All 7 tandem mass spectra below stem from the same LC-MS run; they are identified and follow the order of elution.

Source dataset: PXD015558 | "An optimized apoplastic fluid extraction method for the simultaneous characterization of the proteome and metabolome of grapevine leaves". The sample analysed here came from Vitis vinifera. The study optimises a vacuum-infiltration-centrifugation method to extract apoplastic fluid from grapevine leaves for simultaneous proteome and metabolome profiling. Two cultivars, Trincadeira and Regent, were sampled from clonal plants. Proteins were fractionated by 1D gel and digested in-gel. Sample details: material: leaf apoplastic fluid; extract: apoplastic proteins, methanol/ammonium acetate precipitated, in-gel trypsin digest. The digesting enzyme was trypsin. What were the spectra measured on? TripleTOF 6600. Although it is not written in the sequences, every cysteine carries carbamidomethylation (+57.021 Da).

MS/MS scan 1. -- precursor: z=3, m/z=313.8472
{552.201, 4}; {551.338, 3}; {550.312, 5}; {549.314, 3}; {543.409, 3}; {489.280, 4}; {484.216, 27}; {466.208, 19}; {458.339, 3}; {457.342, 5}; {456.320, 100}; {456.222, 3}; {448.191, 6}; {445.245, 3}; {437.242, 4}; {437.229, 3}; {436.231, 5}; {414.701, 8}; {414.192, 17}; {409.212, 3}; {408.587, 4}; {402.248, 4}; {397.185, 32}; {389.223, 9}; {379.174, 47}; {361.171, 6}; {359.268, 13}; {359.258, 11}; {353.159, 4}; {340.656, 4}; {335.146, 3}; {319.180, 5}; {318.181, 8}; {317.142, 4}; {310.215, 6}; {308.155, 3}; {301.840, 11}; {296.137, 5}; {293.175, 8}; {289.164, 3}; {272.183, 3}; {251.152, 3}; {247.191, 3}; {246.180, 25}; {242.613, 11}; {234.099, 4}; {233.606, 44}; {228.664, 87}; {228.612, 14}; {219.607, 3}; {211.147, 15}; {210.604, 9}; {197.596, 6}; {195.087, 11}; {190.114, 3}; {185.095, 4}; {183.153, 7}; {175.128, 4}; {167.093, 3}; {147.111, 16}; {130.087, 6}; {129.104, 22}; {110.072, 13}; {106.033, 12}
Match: HGTTSPLVK
Certainty: 0.99
Stretches of unproven order: H1-G2
Peak assignments:
{552.201, 4} [unassigned]; {551.338, 3} [unassigned]; {550.312, 5} [unassigned]; {549.314, 3} [unassigned]; {543.409, 3} [unassigned]; {489.280, 4} [unassigned]; {484.216, 27} [b5]; {466.208, 19} [b5-H2O]; {458.339, 3} [unassigned]; {457.342, 5} [unassigned]; {456.320, 100} [y4]; {456.222, 3} [a5]; {448.191, 6} [unassigned]; {445.245, 3} [unassigned]; {437.242, 4} [unassigned]; {437.229, 3} [unassigned]; {436.231, 5} [unassigned]; {414.701, 8} [unassigned]; {414.192, 17} [unassigned]; {409.212, 3} [unassigned]; {408.587, 4} [unassigned]; {402.248, 4} [unassigned]; {397.185, 32} [b4]; {389.223, 9} [unassigned]; {379.174, 47} [b4-H2O]; {361.171, 6} [unassigned]; {359.268, 13} [y3]; {359.258, 11} [unassigned]; {353.159, 4} [unassigned]; {340.656, 4} [unassigned]; {335.146, 3} [unassigned]; {319.180, 5} [unassigned]; {318.181, 8} [unassigned]; {317.142, 4} [unassigned]; {310.215, 6} [int(PLV)]; {308.155, 3} [unassigned]; {301.840, 11} [unassigned]; {296.137, 5} [b3]; {293.175, 8} [unassigned]; {289.164, 3} [unassigned]; {272.183, 3} [y5++]; {251.152, 3} [unassigned]; {247.191, 3} [unassigned]; {246.180, 25} [y2]; {242.613, 11} [b5++]; {234.099, 4} [unassigned]; {233.606, 44} [b5-H2O++]; {228.664, 87} [y4++]; {228.612, 14} [unassigned]; {219.607, 3} [unassigned]; {211.147, 15} [int(PL)]; {210.604, 9} [unassigned]; {197.596, 6} [unassigned]; {195.087, 11} [b2]; {190.114, 3} [unassigned]; {185.095, 4} [int(SP)]; {183.153, 7} [int(PL-CO)]; {175.128, 4} [unassigned]; {167.093, 3} [a2]; {147.111, 16} [y1]; {130.087, 6} [y1-NH3]; {129.104, 22} [y1-H2O]; {110.072, 13} [immonium H]; {106.033, 12} [unassigned]

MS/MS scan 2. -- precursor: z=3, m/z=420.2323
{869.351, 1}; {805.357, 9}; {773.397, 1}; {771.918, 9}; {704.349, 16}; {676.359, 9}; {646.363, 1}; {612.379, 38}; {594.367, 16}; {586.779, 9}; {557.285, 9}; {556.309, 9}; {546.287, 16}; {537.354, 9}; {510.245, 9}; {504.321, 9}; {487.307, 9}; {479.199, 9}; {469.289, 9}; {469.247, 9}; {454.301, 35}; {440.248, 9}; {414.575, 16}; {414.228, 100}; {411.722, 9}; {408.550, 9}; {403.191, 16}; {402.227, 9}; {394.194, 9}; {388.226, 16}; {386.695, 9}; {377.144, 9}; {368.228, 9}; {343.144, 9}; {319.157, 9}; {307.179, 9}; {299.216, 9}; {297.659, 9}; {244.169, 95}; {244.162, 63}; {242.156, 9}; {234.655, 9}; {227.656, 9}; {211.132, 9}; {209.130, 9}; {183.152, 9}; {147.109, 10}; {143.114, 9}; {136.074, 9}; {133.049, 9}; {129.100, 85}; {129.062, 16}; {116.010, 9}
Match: KVASTCGTPIPK
Certainty: 0.99
Protein: Bifunctional inhibitor/plant lipid transfer protein/seed storage helical domain-containing protein (VitviT2T_025838, A0ABY9DM38); Organism: Vitis vinifera; Stretches of unproven order: K1-A3, S4-T5, P9-I10
Peak assignments:
{869.351, 1} [unassigned]; {805.357, 9} [b8]; {773.397, 1} [unassigned]; {771.918, 9} [unassigned]; {704.349, 16} [b7]; {676.359, 9} [unassigned]; {646.363, 1} [unassigned]; {612.379, 38} [y6]; {594.367, 16} [y6-H2O]; {586.779, 9} [unassigned]; {557.285, 9} [y11-NH3++]; {556.309, 9} [unassigned]; {546.287, 16} [unassigned]; {537.354, 9} [y5-H2O]; {510.245, 9} [unassigned]; {504.321, 9} [unassigned]; {487.307, 9} [unassigned]; {479.199, 9} [unassigned]; {469.289, 9} [b5-H2O]; {469.247, 9} [unassigned]; {454.301, 35} [y4]; {440.248, 9} [unassigned]; {414.575, 16} [unassigned]; {414.228, 100} [p-H2O+++]; {411.722, 9} [unassigned]; {408.550, 9} [unassigned]; {403.191, 16} [b8++]; {402.227, 9} [unassigned]; {394.194, 9} [b8-H2O++]; {388.226, 16} [unassigned]; {386.695, 9} [y7++]; {377.144, 9} [unassigned]; {368.228, 9} [b4-H2O]; {343.144, 9} [unassigned]; {319.157, 9} [unassigned]; {307.179, 9} [unassigned]; {299.216, 9} [b3]; {297.659, 9} [unassigned]; {244.169, 95} [y2]; {244.162, 63} [unassigned]; {242.156, 9} [unassigned]; {234.655, 9} [unassigned]; {227.656, 9} [y4++]; {211.132, 9} [unassigned]; {209.130, 9} [unassigned]; {183.152, 9} [unassigned]; {147.109, 10} [y1]; {143.114, 9} [unassigned]; {136.074, 9} [unassigned]; {133.049, 9} [unassigned]; {129.100, 85} [y1-H2O]; {129.062, 16} [unassigned]; {116.010, 9} [unassigned]

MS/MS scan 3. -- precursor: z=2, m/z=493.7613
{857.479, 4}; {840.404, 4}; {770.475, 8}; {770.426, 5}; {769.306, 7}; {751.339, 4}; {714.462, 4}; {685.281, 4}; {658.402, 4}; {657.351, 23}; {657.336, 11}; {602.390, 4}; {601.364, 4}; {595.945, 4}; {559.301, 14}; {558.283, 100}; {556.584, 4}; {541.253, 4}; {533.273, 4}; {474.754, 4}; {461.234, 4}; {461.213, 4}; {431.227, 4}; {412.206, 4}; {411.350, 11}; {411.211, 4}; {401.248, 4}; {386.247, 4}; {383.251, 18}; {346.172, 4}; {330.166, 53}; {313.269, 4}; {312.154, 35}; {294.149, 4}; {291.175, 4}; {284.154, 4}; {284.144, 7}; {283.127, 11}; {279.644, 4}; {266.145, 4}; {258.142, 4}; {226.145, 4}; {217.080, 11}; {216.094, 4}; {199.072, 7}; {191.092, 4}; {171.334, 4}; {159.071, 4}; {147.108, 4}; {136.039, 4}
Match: ESIVPGQEK
Certainty: 0.99
Stretches of unproven order: G6-E8
Peak assignments:
{857.479, 4} [y8]; {840.404, 4} [b8]; {770.475, 8} [unassigned]; {770.426, 5} [y7]; {769.306, 7} [unassigned]; {751.339, 4} [unassigned]; {714.462, 4} [unassigned]; {685.281, 4} [unassigned]; {658.402, 4} [unassigned]; {657.351, 23} [y6]; {657.336, 11} [unassigned]; {602.390, 4} [unassigned]; {601.364, 4} [unassigned]; {595.945, 4} [unassigned]; {559.301, 14} [unassigned]; {558.283, 100} [y5]; {556.584, 4} [unassigned]; {541.253, 4} [y5-NH3]; {533.273, 4} [unassigned]; {474.754, 4} [unassigned]; {461.234, 4} [y4]; {461.213, 4} [unassigned]; {431.227, 4} [unassigned]; {412.206, 4} [unassigned]; {411.350, 11} [unassigned]; {411.211, 4} [b4-H2O]; {401.248, 4} [unassigned]; {386.247, 4} [unassigned]; {383.251, 18} [unassigned]; {346.172, 4} [unassigned]; {330.166, 53} [b3]; {313.269, 4} [unassigned]; {312.154, 35} [b3-H2O]; {294.149, 4} [unassigned]; {291.175, 4} [unassigned]; {284.154, 4} [unassigned]; {284.144, 7} [unassigned]; {283.127, 11} [unassigned]; {279.644, 4} [y5++]; {266.145, 4} [unassigned]; {258.142, 4} [y2-H2O]; {226.145, 4} [unassigned]; {217.080, 11} [b2]; {216.094, 4} [unassigned]; {199.072, 7} [b2-H2O]; {191.092, 4} [unassigned]; {171.334, 4} [unassigned]; {159.071, 4} [unassigned]; {147.108, 4} [y1]; {136.039, 4} [unassigned]

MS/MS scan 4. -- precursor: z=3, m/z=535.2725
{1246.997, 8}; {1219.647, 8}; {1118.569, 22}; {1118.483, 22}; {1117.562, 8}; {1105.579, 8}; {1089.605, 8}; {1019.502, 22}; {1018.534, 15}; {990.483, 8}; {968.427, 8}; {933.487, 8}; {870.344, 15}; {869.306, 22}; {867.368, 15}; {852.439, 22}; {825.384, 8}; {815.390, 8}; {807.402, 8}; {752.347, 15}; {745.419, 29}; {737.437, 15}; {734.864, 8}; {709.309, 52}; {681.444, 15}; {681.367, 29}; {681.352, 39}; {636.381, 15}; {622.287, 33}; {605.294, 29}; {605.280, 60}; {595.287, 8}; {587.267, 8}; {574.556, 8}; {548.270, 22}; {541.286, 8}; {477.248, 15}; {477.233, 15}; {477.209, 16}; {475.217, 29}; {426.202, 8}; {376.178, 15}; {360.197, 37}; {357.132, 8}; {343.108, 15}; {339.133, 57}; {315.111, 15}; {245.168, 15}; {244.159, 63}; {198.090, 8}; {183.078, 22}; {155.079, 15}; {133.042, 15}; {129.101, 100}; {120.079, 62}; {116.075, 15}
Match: KHSAVLTDFGATGDGK
Certainty: 0.90
Stretches of unproven order: K1-L6, G13-K16
Peak assignments:
{1246.997, 8} [unassigned]; {1219.647, 8} [unassigned]; {1118.569, 22} [unassigned]; {1118.483, 22} [unassigned]; {1117.562, 8} [unassigned]; {1105.579, 8} [unassigned]; {1089.605, 8} [unassigned]; {1019.502, 22} [unassigned]; {1018.534, 15} [unassigned]; {990.483, 8} [unassigned]; {968.427, 8} [y10]; {933.487, 8} [unassigned]; {870.344, 15} [unassigned]; {869.306, 22} [unassigned]; {867.368, 15} [y9]; {852.439, 22} [b8]; {825.384, 8} [unassigned]; {815.390, 8} [unassigned]; {807.402, 8} [unassigned]; {752.347, 15} [y8]; {745.419, 29} [unassigned]; {737.437, 15} [b7]; {734.864, 8} [unassigned]; {709.309, 52} [unassigned]; {681.444, 15} [unassigned]; {681.367, 29} [unassigned]; {681.352, 39} [unassigned]; {636.381, 15} [b6]; {622.287, 33} [unassigned]; {605.294, 29} [y7]; {605.280, 60} [unassigned]; {595.287, 8} [unassigned]; {587.267, 8} [y7-H2O]; {574.556, 8} [unassigned]; {548.270, 22} [y6]; {541.286, 8} [unassigned]; {477.248, 15} [unassigned]; {477.233, 15} [y5]; {477.209, 16} [unassigned]; {475.217, 29} [unassigned]; {426.202, 8} [unassigned]; {376.178, 15} [y4]; {360.197, 37} [unassigned]; {357.132, 8} [unassigned]; {343.108, 15} [unassigned]; {339.133, 57} [unassigned]; {315.111, 15} [unassigned]; {245.168, 15} [unassigned]; {244.159, 63} [unassigned]; {198.090, 8} [unassigned]; {183.078, 22} [unassigned]; {155.079, 15} [unassigned]; {133.042, 15} [unassigned]; {129.101, 100} [y1-H2O]; {120.079, 62} [immonium F]; {116.075, 15} [unassigned]

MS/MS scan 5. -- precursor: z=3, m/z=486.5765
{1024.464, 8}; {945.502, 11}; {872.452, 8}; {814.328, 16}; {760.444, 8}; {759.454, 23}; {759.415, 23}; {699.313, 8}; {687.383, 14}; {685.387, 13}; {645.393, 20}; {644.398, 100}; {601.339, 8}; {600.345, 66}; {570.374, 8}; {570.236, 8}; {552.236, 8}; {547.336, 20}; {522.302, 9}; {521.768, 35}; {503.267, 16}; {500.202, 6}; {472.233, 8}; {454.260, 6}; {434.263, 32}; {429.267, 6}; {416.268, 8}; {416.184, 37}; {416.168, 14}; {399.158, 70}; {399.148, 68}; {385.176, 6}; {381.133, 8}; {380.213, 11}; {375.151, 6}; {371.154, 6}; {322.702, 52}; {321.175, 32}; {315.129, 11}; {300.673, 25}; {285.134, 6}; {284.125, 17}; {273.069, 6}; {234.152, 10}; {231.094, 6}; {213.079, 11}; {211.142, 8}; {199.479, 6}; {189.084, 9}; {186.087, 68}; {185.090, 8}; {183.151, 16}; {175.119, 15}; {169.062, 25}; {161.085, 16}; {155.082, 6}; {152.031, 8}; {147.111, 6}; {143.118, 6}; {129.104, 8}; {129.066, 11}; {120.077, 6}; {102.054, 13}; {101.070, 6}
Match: GQETPGEDPLLSSK
Certainty: 0.99
Stretches of unproven order: G1-Q2
Peak assignments:
{1024.464, 8} [b10]; {945.502, 11} [y9]; {872.452, 8} [unassigned]; {814.328, 16} [b8]; {760.444, 8} [unassigned]; {759.454, 23} [unassigned]; {759.415, 23} [y7]; {699.313, 8} [b7]; {687.383, 14} [unassigned]; {685.387, 13} [unassigned]; {645.393, 20} [y6 isotope]; {644.398, 100} [y6]; {601.339, 8} [unassigned]; {600.345, 66} [unassigned]; {570.374, 8} [unassigned]; {570.236, 8} [b6]; {552.236, 8} [b6-H2O]; {547.336, 20} [y5]; {522.302, 9} [unassigned]; {521.768, 35} [y10++]; {503.267, 16} [unassigned]; {500.202, 6} [unassigned]; {472.233, 8} [unassigned]; {454.260, 6} [unassigned]; {434.263, 32} [y4]; {429.267, 6} [unassigned]; {416.268, 8} [unassigned]; {416.184, 37} [b4]; {416.168, 14} [unassigned]; {399.158, 70} [unassigned]; {399.148, 68} [b4-NH3]; {385.176, 6} [int(ETPG)]; {381.133, 8} [unassigned]; {380.213, 11} [y7++]; {375.151, 6} [unassigned]; {371.154, 6} [unassigned]; {322.702, 52} [y6++]; {321.175, 32} [y3]; {315.129, 11} [b3]; {300.673, 25} [unassigned]; {285.134, 6} [int(PGE) isotope]; {284.125, 17} [int(PGE)]; {273.069, 6} [unassigned]; {234.152, 10} [y2]; {231.094, 6} [int(ET)]; {213.079, 11} [unassigned]; {211.142, 8} [int(PL)]; {199.479, 6} [unassigned]; {189.084, 9} [unassigned]; {186.087, 68} [b2]; {185.090, 8} [unassigned]; {183.151, 16} [int(PL-CO)]; {175.119, 15} [unassigned]; {169.062, 25} [b2-NH3]; {161.085, 16} [unassigned]; {155.082, 6} [int(PG)]; {152.031, 8} [unassigned]; {147.111, 6} [y1]; {143.118, 6} [unassigned]; {129.104, 8} [y1-H2O]; {129.066, 11} [unassigned]; {120.077, 6} [unassigned]; {102.054, 13} [immonium E]; {101.070, 6} [immonium Q]

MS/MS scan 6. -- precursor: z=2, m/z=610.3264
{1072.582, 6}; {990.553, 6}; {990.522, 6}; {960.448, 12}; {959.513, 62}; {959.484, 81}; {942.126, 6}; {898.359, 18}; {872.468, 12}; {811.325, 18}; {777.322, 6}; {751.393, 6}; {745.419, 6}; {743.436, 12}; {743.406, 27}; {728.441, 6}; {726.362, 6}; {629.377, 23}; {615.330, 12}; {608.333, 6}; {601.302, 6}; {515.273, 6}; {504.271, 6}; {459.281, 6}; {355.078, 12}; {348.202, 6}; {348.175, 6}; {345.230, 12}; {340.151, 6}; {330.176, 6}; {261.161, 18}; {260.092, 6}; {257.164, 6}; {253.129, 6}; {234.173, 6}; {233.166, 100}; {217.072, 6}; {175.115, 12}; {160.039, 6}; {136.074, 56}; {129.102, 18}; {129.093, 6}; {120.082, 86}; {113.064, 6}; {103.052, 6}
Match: FISENGLNAVR
Certainty: 0.99
Stretches of unproven order: G6-L7, A9-V10
Peak assignments:
{1072.582, 6} [y10]; {990.553, 6} [unassigned]; {990.522, 6} [unassigned]; {960.448, 12} [unassigned]; {959.513, 62} [unassigned]; {959.484, 81} [y9]; {942.126, 6} [unassigned]; {898.359, 18} [unassigned]; {872.468, 12} [y8]; {811.325, 18} [unassigned]; {777.322, 6} [unassigned]; {751.393, 6} [unassigned]; {745.419, 6} [unassigned]; {743.436, 12} [unassigned]; {743.406, 27} [y7]; {728.441, 6} [unassigned]; {726.362, 6} [y7-NH3]; {629.377, 23} [y6]; {615.330, 12} [unassigned]; {608.333, 6} [unassigned]; {601.302, 6} [p-H2O++]; {515.273, 6} [unassigned]; {504.271, 6} [unassigned]; {459.281, 6} [y4]; {355.078, 12} [unassigned]; {348.202, 6} [b3]; {348.175, 6} [unassigned]; {345.230, 12} [y3]; {340.151, 6} [unassigned]; {330.176, 6} [b3-H2O]; {261.161, 18} [b2]; {260.092, 6} [unassigned]; {257.164, 6} [y2-NH3]; {253.129, 6} [unassigned]; {234.173, 6} [a2 isotope]; {233.166, 100} [a2]; {217.072, 6} [unassigned]; {175.115, 12} [y1]; {160.039, 6} [unassigned]; {136.074, 56} [unassigned]; {129.102, 18} [unassigned]; {129.093, 6} [unassigned]; {120.082, 86} [immonium F]; {113.064, 6} [unassigned]; {103.052, 6} [unassigned]

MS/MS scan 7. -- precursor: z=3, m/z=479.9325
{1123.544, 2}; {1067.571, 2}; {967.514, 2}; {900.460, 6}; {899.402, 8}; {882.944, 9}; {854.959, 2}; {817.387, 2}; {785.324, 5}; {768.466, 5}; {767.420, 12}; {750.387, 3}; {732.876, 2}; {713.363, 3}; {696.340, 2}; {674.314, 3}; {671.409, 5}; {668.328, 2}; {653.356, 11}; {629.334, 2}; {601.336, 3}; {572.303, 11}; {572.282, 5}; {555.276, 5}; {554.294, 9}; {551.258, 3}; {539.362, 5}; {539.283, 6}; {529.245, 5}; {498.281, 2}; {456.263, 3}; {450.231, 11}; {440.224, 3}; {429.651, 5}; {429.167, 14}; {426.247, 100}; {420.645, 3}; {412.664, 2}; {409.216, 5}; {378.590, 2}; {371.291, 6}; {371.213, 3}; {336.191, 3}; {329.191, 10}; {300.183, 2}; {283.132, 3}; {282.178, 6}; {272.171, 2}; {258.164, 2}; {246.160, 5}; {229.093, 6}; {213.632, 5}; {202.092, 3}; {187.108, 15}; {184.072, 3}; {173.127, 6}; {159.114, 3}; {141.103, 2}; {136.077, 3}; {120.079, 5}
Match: VSLASNVNNLPGPR
Certainty: 0.99
Stretches of unproven order: V1-S2, S5-N6, N9-L10, P13-R14
Peak assignments:
{1123.544, 2} [unassigned]; {1067.571, 2} [y10]; {967.514, 2} [unassigned]; {900.460, 6} [unassigned]; {899.402, 8} [unassigned]; {882.944, 9} [unassigned]; {854.959, 2} [unassigned]; {817.387, 2} [unassigned]; {785.324, 5} [unassigned]; {768.466, 5} [unassigned]; {767.420, 12} [y7]; {750.387, 3} [y7-NH3]; {732.876, 2} [unassigned]; {713.363, 3} [unassigned]; {696.340, 2} [unassigned]; {674.314, 3} [unassigned]; {671.409, 5} [unassigned]; {668.328, 2} [unassigned]; {653.356, 11} [y6]; {629.334, 2} [unassigned]; {601.336, 3} [unassigned]; {572.303, 11} [b6]; {572.282, 5} [unassigned]; {555.276, 5} [b6-NH3]; {554.294, 9} [b6-H2O]; {551.258, 3} [unassigned]; {539.362, 5} [unassigned]; {539.283, 6} [unassigned]; {529.245, 5} [unassigned]; {498.281, 2} [unassigned]; {456.263, 3} [unassigned]; {450.231, 11} [unassigned]; {440.224, 3} [unassigned]; {429.651, 5} [unassigned]; {429.167, 14} [unassigned]; {426.247, 100} [y4]; {420.645, 3} [unassigned]; {412.664, 2} [unassigned]; {409.216, 5} [y4-NH3]; {378.590, 2} [unassigned]; {371.291, 6} [unassigned]; {371.213, 3} [unassigned]; {336.191, 3} [unassigned]; {329.191, 10} [y3]; {300.183, 2} [b3]; {283.132, 3} [unassigned]; {282.178, 6} [b3-H2O]; {272.171, 2} [y2]; {258.164, 2} [unassigned]; {246.160, 5} [unassigned]; {229.093, 6} [int(NN)]; {213.632, 5} [y4++]; {202.092, 3} [unassigned]; {187.108, 15} [b2]; {184.072, 3} [unassigned]; {173.127, 6} [unassigned]; {159.114, 3} [a2]; {141.103, 2} [unassigned]; {136.077, 3} [unassigned]; {120.079, 5} [unassigned]